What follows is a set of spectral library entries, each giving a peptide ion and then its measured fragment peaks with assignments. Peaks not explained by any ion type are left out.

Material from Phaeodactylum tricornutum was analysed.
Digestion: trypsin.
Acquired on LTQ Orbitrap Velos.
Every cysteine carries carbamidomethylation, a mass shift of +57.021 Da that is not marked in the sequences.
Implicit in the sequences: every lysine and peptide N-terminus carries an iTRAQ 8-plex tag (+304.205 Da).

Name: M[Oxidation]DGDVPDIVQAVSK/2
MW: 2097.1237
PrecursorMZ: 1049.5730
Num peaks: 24
299.172 8 internal VQA
305.209 16 cleaved tag
326.171 29 internal PDI
425.239 13 internal VPDI
451.316 31 y1+
452.246 16 b1+
503.274 37 b2-CH4SO+
538.347 45 y2+
560.298 6 b3-CH4SO+
567.271 14 b2+
637.416 18 y3+
675.322 100 b4-CH4SO+
708.452 17 y4+
739.319 47 b4+
774.389 38 b5-CH4SO+
819.480 5 y5-NH3+
836.509 12 y5+
838.388 32 b5+
935.579 9 y6+
986.467 41 b7-CH4SO+
1099.548 15 b8-CH4SO+
1198.613 7 b9-CH4SO+
1260.746 18 y9+
1326.670 7 b10-CH4SO+
Confidence: almost certain

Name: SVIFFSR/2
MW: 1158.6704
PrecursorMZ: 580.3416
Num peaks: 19
112.087 20 Imm-R-NH3
158.092 37 y1-NH3+
175.119 100 y1+
245.124 44 y2-NH3+
262.152 16 y2+
305.211 17 cleaved tag
392.196 32 y3-NH3+
392.243 68 b1+
409.219 24 y3+
463.316 26 a2+
473.303 21 b2-H2O+
491.311 89 b2+
539.262 17 y4-NH3+
556.288 45 y4+
576.401 11 a3+
604.395 63 b3+
669.371 37 y5+
751.465 28 b4+
768.439 31 y6+
Confidence: almost certain

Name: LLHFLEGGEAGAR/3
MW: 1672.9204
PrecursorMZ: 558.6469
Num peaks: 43
110.071 100 Imm-H
158.093 2 y1-NH3+
175.119 9 y1+
223.156 1 internal LH-CO
229.130 2 y2-NH3+
233.165 7 internal FL-CO
243.134 1 internal LE
244.092 1 internal EGG
251.150 2 internal LH
257.139 4 internal HF-CO
261.160 4 internal FL
285.134 5 internal HF
286.152 2 y3-NH3+
303.176 3 y3+
305.209 4 cleaved tag
334.722 94 b3++
357.189 3 y4-NH3+
374.214 12 y4+
390.298 4 a1+
398.219 2 internal LHF
408.256 34 b4++
418.293 46 b1+
464.797 8 b5++
503.255 2 y5+
503.383 7 a2+
529.318 6 b6++
531.377 89 b2+
552.643 2 precursor-H2O+++
560.277 7 y6+
572.280 6 y11++
600.276 2 y7-NH3+
617.300 46 y7+
640.442 6 a3+
650.864 3 b9++
668.435 20 b3+
728.330 5 y8-H2O+
746.341 61 y8+
815.507 3 b4+
842.409 2 y9-NH3+
859.426 55 y9+
988.479 1 y10-H2O+
1006.495 36 y10+
1143.551 3 y11+
Confidence: almost certain

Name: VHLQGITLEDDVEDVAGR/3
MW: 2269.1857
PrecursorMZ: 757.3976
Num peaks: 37
102.055 5 Imm-E
110.071 16 Imm-H
175.119 10 y1+
187.144 10 internal IT-CO
215.139 9 internal IT
243.133 6 internal LE
271.172 41 b2++
299.172 5 internal LQG
303.176 8 y3+
305.210 13 cleaved tag
327.715 14 b3++
391.743 44 b4++
402.246 22 y4+
404.278 32 b1+
420.254 100 b5++
476.795 26 b6++
513.344 6 a2+
517.273 17 y5+
518.315 68 b7-H2O++
527.319 25 b7++
541.337 35 b2+
574.859 7 b8-H2O++
646.314 26 y6+
648.383 5 b9++
654.419 19 b3+
745.375 20 y7+
763.408 14 b11++
782.482 8 b4+
839.498 14 b5+
860.409 27 y8+
952.582 13 b6+
975.438 40 y9+
1086.466 9 y10-H2O+
1104.478 56 y10+
1217.563 31 y11+
1318.611 54 y12+
1488.720 18 y14+
Confidence: almost certain